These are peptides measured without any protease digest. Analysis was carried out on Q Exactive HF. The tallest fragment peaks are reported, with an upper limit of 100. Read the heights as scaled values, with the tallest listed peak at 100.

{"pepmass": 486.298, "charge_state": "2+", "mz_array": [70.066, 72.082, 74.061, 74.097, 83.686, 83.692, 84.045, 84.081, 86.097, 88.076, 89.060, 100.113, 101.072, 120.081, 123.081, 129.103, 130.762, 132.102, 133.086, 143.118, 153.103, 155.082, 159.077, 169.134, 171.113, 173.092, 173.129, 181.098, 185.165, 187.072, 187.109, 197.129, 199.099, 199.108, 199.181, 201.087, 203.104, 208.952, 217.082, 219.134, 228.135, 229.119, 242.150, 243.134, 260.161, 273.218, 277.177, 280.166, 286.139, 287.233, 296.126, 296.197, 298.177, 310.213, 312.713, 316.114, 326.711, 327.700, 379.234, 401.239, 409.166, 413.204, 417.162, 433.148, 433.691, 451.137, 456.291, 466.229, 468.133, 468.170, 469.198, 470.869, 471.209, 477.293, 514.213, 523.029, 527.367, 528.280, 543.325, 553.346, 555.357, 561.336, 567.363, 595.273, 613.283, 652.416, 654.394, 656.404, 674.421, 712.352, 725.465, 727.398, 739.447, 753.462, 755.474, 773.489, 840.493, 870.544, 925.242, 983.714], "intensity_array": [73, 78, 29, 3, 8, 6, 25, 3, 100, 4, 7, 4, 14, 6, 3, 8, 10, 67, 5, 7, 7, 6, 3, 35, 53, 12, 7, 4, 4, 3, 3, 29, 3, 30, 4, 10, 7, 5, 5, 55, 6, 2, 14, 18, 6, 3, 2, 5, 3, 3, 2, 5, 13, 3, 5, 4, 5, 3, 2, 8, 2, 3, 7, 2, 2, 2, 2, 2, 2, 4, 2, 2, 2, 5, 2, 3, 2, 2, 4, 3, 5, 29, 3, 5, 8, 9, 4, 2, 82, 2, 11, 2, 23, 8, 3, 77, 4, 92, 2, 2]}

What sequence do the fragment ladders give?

Precursor at m/z 486.298 and 2+, hence neutral mass 970.581 Da.

y fragments, read from the C-terminus, starting with one water and one proton (19.018):
y1 132.102: +113.084 = L/I
y2 219.134: +87.032 = S
y 561.336: +342.202 = residues left unassigned
y 674.421: +113.085 = L/I
y 773.489: +99.068 = V
y 870.544: +97.055 = P
From the last y ion to the whole peptide (MH+): 101.04 = T

The b series goes from the N-terminus, and its starting value is a proton (1.007):
b2 199.108: +198.101 = a mass that would fit P + T
b3 298.177: +99.069 = V
b5 567.363: +269.186 = a mass that would fit L/I + R
b6 654.394: +87.031 = S
b7 753.462: +99.068 = V
b8 840.493: +87.031 = S
Delta (MH+ - H2O - last b): 113.09 = L/I

Across the two ladders, b 567.363 to the complement of y 561.336: 156.10 = R

Match = TPVLRSVSL, mass (calc.) = 970.581 Da. Note that the steps do not separate L from I.

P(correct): 99%
Explained peaks: 132.102 y1, 219.134 y2, 561.336 y5, 674.421 y6, 773.489 y7, 870.544 y8, 199.108 b2, 298.177 b3, 567.363 b5, 654.394 b6, 327.700 b6^2, 753.462 b7, 840.493 b8, 543.325 y5-18, 656.404 y6-18, 755.474 y7-18, 181.098 b2-18, 280.166 b3-18, 74.061 a1, 171.113 a2, 725.465 a7, 477.293 precursor-18^2, 169.134 int. PV-28, 187.109 int. SV, 197.129 int. PV, 310.213 int. PVL, 456.291 int. VLRS, 553.346 int. PVLRS, 652.416 int. PVLRSV, 70.066 P immonium, 72.082 V immonium, 86.097 L/I immonium